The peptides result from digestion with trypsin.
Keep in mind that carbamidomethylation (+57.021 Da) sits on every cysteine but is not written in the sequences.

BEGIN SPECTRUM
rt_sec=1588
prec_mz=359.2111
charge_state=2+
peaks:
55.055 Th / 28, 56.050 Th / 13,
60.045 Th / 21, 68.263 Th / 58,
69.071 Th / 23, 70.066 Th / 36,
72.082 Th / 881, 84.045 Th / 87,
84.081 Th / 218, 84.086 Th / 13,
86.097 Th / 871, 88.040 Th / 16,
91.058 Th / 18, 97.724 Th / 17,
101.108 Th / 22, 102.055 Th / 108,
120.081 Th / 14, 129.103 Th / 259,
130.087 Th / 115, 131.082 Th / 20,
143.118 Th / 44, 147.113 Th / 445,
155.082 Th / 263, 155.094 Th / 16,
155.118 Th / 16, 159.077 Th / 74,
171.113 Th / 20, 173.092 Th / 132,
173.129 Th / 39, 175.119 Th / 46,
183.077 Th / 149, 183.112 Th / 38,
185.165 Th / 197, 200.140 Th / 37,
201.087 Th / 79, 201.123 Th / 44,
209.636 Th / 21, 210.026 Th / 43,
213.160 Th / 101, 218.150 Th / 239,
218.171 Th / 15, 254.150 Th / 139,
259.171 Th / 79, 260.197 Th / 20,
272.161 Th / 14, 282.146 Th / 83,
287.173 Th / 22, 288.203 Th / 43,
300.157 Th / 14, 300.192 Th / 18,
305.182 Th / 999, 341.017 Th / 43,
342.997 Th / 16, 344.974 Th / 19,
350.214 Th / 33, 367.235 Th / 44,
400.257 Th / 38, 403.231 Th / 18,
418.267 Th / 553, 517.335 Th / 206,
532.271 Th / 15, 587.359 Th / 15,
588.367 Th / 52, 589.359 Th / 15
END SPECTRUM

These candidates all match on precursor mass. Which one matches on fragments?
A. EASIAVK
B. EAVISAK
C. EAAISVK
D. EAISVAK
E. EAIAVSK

B
The b and y ion matches total 5 for A, 10 for B, 5 for C, 6 for D and 5 for E.

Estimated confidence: 99%
Explained peaks: 60.045 -> imm. S | 72.082 -> imm. V | 84.045 -> imm. E-H2O | 84.081 -> imm. K-NH3 | 86.097 -> imm. L/I | 101.108 -> imm. K | 102.055 -> a1+ | 129.103 -> y1-H2O+ | 130.087 -> y1-NH3+ | 131.082 -> int(SA-CO) | 143.118 -> int(AV-CO) | 147.113 -> y1+ | 159.077 -> int(SA) | 171.113 -> int(AV) | 173.092 -> a2+ | 183.077 -> b2-H2O+ | 185.165 -> int(VI-CO) | 200.140 -> y2-H2O+ | 201.087 -> b2+ | 201.123 -> y2-NH3+ | 209.636 -> y4++ | 213.160 -> int(VI) | 218.150 -> y2+ | 259.171 -> y5++ | 272.161 -> a3+ | 282.146 -> b3-H2O+ | 287.173 -> y3-H2O+ | 300.157 -> b3+ | 300.192 -> int(VIS) | 305.182 -> y3+ | 400.257 -> y4-H2O+ | 418.267 -> y4+ | 517.335 -> y5+ | 588.367 -> y6+